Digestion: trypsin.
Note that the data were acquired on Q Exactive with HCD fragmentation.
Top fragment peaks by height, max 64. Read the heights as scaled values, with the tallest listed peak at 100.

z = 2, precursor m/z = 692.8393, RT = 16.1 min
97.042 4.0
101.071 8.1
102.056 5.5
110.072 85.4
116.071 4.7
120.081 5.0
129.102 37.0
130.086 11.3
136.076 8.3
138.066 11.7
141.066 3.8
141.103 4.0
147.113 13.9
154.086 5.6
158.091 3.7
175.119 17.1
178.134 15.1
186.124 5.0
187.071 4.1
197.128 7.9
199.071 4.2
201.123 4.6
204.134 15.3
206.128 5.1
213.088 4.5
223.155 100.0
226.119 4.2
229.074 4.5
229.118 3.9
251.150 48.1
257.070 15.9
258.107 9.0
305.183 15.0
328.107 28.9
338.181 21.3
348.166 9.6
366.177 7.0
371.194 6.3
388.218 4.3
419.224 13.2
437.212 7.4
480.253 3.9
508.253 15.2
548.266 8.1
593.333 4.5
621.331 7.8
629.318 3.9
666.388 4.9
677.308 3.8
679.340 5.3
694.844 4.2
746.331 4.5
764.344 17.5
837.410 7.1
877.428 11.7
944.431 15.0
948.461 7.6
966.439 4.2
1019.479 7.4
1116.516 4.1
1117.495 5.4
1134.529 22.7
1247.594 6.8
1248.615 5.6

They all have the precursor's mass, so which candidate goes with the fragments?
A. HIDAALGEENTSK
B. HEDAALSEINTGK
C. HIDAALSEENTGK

C
b and y ions matched to peaks: 11 for A, 6 for B and 18 for C.

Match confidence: high
Peak labels:
147.113,y1
204.134,y2
305.183,y3
419.224,y4
548.266,y5
677.308,y6
764.344,y7
877.428,y8
948.461,y9
1134.529,y11
1247.594,y12
251.150,b2
366.177,b3
437.212,b4
508.253,b5
621.331,b6
837.410,b8
966.439,b9
129.102,y1-H2O
130.086,y1-NH3
186.124,y2-H2O
746.331,y7-H2O
1116.516,y11-H2O
1117.495,y11-NH3
348.166,b3-H2O
223.155,a2
338.181,a3
480.253,a5
187.071,DA internal
201.123,LS internal
229.118,ID internal
258.107,DAA internal
371.194,IDAA internal
102.056,imm. E
110.072,imm. H